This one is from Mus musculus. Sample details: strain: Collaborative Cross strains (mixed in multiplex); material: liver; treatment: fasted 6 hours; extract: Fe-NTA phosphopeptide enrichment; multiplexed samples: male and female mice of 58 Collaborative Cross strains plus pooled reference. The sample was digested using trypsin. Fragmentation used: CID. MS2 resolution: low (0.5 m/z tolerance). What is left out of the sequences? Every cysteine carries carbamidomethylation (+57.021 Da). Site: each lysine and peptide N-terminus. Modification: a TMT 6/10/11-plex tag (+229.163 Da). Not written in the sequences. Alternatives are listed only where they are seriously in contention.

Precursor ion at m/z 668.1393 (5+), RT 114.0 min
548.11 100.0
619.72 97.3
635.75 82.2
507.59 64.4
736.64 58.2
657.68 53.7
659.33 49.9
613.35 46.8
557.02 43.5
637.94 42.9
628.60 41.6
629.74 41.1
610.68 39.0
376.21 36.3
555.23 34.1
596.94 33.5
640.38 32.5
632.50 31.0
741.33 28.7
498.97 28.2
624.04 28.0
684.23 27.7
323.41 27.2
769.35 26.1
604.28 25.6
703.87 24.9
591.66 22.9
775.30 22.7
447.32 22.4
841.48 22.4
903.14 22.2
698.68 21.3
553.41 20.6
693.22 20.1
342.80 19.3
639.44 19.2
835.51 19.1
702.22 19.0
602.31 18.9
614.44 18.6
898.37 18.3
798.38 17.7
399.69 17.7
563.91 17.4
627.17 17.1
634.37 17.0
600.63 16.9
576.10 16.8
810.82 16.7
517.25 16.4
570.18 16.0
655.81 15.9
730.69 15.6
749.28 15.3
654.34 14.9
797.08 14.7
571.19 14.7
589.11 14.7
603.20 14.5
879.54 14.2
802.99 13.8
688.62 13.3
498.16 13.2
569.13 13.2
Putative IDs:
  SAEPLANTVLAS[Phospho]ETEEEGNAQALGPTAK, unlikely
  SAEPLANT[Phospho]VLASETEEEGNAQALGPTAK, unlikely
  SAEPLANTVLASET[Phospho]EEEGNAQALGPTAK, unlikely
  SAEPLANTVLASETEEEGNAQALGPT[Phospho]AK, unlikely
The doubt is over which residue is modified.
Protein: Treacle protein (Tcof1, O08784) | Position in protein: 158-185 | Taxon: Mus musculus | Precursor neutral mass: 3335.660 Da
Matched peaks (top candidate):
548.11 100.0 <?>
619.72 97.3 <?>
635.75 82.2 <?>
507.59 64.4 <?>
736.64 58.2 <?>
657.68 53.7 <?>
659.33 49.9 <?>
613.35 46.8 <?>
557.02 43.5 <?>
637.94 42.9 <?>
628.60 41.6 <?>
629.74 41.1 <?>
610.68 39.0 <?>
376.21 36.3 <y1>
555.23 34.1 <?>
596.94 33.5 <?>
640.38 32.5 <?>
632.50 31.0 <?>
741.33 28.7 <?>
498.97 28.2 <?>
624.04 28.0 <?>
684.23 27.7 <?>
323.41 27.2 <?>
769.35 26.1 <?>
604.28 25.6 <?>
703.87 24.9 <?>
591.66 22.9 <?>
775.30 22.7 <?>
447.32 22.4 <y2>
841.48 22.4 <?>
903.14 22.2 <?>
698.68 21.3 <?>
553.41 20.6 <?>
693.22 20.1 <?>
342.80 19.3 <?>
639.44 19.2 <?>
835.51 19.1 <?>
702.22 19.0 <?>
602.31 18.9 <?>
614.44 18.6 <?>
898.37 18.3 <?>
798.38 17.7 <b6 or b14-98^2+>
399.69 17.7 <?>
563.91 17.4 <?>
627.17 17.1 <?>
634.37 17.0 <?>
600.63 16.9 <?>
576.10 16.8 <?>
810.82 16.7 <?>
517.25 16.4 <b3>
570.18 16.0 <?>
655.81 15.9 <?>
730.69 15.6 <?>
749.28 15.3 <?>
654.34 14.9 <?>
797.08 14.7 <?>
571.19 14.7 <?>
589.11 14.7 <?>
603.20 14.5 <?>
879.54 14.2 <?>
802.99 13.8 <?>
688.62 13.3 <?>
498.16 13.2 <?>
569.13 13.2 <?>